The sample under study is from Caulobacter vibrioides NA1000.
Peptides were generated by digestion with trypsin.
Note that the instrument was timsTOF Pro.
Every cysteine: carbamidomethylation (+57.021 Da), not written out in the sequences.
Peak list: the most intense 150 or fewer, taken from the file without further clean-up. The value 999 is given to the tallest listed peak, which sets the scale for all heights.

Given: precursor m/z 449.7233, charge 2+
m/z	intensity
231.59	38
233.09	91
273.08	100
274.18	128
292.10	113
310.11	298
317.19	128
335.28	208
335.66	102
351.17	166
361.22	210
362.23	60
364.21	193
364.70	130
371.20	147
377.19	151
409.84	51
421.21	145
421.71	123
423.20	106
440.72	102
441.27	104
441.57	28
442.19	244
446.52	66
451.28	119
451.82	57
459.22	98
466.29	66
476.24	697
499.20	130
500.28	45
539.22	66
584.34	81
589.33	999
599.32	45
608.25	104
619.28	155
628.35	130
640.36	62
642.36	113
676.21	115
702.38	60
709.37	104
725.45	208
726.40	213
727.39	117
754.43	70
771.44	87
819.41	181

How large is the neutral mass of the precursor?
It comes to 897.432 Da, via (m/z − 1.00728) × 2.

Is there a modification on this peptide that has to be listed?
The answer is no.

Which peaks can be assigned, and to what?
y3 +SVR at 361.22 | y4 +D at 476.24 | y5 +I at 589.33 | y6 +H at 726.40 | y7(2+) +D at 421.21 | b3 +GDH at 310.11 | b4 +I at 423.20 | y4-NH3 at 459.22 | y6-NH3 at 709.37 | b3-H2O at 292.10 | prec-H2O(2+) at 440.72 | y3 isotope at 362.23 | y7(2+) isotope at 421.71

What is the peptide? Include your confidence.
GDHIDSVR
Confidence: 99%

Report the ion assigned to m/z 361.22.
That's y3 at m/z 361.22, in other words the last 3 residues (SVR), charge 1+.